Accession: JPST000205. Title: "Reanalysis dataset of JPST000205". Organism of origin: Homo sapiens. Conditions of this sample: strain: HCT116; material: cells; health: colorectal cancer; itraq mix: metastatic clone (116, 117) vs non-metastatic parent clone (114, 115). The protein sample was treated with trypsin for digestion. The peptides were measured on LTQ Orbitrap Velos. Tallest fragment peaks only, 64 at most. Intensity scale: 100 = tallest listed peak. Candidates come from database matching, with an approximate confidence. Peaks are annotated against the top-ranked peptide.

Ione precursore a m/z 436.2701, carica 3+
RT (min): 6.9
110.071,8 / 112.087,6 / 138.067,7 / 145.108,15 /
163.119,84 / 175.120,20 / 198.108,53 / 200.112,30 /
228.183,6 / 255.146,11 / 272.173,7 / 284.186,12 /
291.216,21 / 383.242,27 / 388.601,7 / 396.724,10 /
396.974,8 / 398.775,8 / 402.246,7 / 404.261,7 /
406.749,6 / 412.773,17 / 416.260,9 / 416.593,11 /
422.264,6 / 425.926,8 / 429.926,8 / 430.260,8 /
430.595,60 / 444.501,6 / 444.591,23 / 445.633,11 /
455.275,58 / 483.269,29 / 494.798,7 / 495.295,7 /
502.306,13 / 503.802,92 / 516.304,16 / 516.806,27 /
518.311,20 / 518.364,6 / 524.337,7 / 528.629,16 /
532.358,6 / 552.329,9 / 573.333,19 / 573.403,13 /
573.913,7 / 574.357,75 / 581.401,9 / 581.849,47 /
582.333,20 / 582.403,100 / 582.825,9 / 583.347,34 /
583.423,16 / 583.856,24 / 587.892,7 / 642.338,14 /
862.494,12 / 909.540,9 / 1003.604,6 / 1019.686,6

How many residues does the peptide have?
Length: 9 residues.

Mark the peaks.
y_8(2+) 503.802; precursor-NH3(3+) 430.595; y_7(2+) 455.275; y_4 483.269; y_1 175.120; b_5(2+) 412.773; intact tag 145.108; y_2-NH3 255.146; y_7 909.540; int(PPGK[iTRAQ4plex]) 524.337; y_2 272.173; b_5-NH3(2+) 404.261; imm(R-NH3) 112.087; y_6(2+) 406.749

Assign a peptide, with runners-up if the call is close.
[iTRAQ4plex]-RPPGK[iTRAQ4plex]PNPR (high)

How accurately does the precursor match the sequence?
Referenced to the computed m/z of 436.2697, the error is +0.9 ppm.

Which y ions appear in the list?
y1, y2, y4, y6, y7 and y8.

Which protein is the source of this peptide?
DNA topoisomerase 3-beta-1 (TOP3B, O95985), residues 840 to 848.

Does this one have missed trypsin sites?
No missed cleavages.